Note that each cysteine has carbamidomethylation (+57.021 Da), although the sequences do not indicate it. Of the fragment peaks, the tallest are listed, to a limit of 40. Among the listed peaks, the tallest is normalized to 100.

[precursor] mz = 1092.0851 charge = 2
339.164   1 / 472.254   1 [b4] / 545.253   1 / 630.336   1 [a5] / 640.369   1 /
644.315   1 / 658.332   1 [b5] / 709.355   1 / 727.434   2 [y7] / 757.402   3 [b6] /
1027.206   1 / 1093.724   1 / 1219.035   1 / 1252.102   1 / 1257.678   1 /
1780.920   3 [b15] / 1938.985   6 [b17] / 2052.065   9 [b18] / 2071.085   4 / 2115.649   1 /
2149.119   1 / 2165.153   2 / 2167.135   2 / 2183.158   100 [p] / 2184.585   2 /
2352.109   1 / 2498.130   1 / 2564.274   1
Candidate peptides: {"IPNFWVTTFVNHPQVSALL": "90%"}
Modifications: none | Elemental formula: C105H155N25O26 | Calculated mass: 2182.1575 Da | Cleavages seen: 7 of 18 | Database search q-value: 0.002 | Measured neutral mass: 2182.156 Da | Specificity: one end was not made by the enzyme

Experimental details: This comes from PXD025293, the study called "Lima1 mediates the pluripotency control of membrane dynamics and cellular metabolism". The sample material stems from Mus musculus. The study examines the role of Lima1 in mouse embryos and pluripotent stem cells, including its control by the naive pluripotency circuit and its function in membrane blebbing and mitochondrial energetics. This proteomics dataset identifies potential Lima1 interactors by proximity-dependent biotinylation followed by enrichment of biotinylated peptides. Proximity-biotinylated lysates (1 mg) digested with LysC/trypsin; biotinylated peptides enriched with anti-biotin antibody beads; C18 Stage tips; nanoElute C18 90 min gradient; timsTOF Pro positive mode PASEF. Conditions of this sample: treatment: proximity-dependent biotinylation of Lima1 interactors; extract: anti-biotin antibody enrichment of biotinylated peptides. The protein sample was treated with trypsin for digestion. Data acquired on timsTOF Pro. Fragment m/z values are singly charged equivalents where a charge could be assigned, and as recorded otherwise.